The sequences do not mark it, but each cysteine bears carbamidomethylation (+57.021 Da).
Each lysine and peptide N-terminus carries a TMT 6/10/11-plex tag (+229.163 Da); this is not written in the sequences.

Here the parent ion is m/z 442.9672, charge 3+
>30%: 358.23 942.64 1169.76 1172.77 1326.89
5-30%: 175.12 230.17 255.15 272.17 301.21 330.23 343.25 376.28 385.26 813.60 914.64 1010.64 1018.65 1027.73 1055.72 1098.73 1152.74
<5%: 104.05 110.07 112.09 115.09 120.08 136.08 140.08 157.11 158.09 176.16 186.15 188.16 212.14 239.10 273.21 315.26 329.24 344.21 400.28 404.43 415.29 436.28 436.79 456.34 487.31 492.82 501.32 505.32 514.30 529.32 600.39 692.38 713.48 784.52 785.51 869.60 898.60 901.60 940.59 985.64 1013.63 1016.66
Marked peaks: 175.12 y1 +R; 272.17 y2 +P; 385.26 y3 +L; 514.30 y4 +E; 436.28 y5(2+) +K; 492.82 y6(2+) +L; 343.25 b1 +L; 456.34 b2 +L; 813.60 b3 +K; 942.64 b4 +E; 1055.72 b5 +L; 157.11 y1-H2O; 158.09 y1-NH3; 255.15 y2-NH3; 315.26 a1; 914.64 a4; 1027.73 a5; 1326.89 precursor; 600.39 internal LKE; 713.48 internal LKEL; 112.09 R-NH3 immonium; 230.17 cleaved tag; 436.79 y5(2+)+i
Best match: LLKELPR (prob. 99%)
Precursor mass error: -0.2 ppm
From protein: PDZ domain-containing protein GIPC1 (GIPC1, O14908)
Protein positions: 197-203
Measured neutral mass: 1325.880 Da
Stretches of unproven order: none

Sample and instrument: The analysed material came from Homo sapiens. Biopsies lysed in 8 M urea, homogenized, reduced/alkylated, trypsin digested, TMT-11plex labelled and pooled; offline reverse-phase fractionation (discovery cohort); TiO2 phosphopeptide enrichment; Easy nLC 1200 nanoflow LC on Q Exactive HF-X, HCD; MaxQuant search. Sample details: material: esophageal biopsy; multiplexed: Barrett's esophagus, paired adjacent normal and non-Barrett's control biopsies. Enzyme used for proteolysis: trypsin. The data come from Q Exactive HF-X. Multiply charged fragments may be listed at their singly charged m/z, since the data were charge-deconvoluted.